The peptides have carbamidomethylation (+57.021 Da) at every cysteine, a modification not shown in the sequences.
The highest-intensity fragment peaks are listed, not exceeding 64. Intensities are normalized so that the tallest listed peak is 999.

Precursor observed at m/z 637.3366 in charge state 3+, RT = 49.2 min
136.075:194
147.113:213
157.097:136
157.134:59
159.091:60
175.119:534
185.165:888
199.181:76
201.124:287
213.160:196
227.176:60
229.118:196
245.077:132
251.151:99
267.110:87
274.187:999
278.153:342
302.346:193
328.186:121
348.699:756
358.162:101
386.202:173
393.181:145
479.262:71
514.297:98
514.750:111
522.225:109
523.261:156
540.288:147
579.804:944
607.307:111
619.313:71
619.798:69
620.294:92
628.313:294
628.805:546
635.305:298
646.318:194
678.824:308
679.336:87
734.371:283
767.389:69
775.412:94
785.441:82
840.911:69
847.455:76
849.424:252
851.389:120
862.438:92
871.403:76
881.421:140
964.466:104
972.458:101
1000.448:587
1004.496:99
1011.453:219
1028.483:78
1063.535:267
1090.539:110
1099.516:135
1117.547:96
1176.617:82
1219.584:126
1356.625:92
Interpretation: LVDLLHENELVLEDMK - 99%
Observed mass: 1908.988 Da
Peak identities:
b10-H2O²⁺ 579.804
a2 185.165
y2 278.153
y11²⁺ 678.824
y5 635.305
y6 734.371
b9 1063.535
y14²⁺ 849.424
y1 147.113
b2 213.160
b9-H2O²⁺ 523.261
y3 393.181
y10 1219.584
b3 328.186
y9 1090.539
y4 522.225
internal LED 358.162
y11 1356.625
b10 1176.617
y7 847.455
internal DLLH 479.262
y14-NH3²⁺ 840.911

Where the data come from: Species: Giardia duodenalis assemblage B. Trophozoite pellets lysed in 8 M urea, reduced, alkylated, acetone precipitated, trypsin digested; 500 ng injected in triplicate on EASY-nLC 1000 C18 60 min gradient, Q Exactive HF, top-15 data-dependent acquisition. Recorded for this sample: strain: WBC6; material: trophozoites; genotype: wild type (untransfected); medium: modified TYI-S-33. Proteins were proteolysed with trypsin. The instrument was Q Exactive HF, and the fragmentation method was HCD.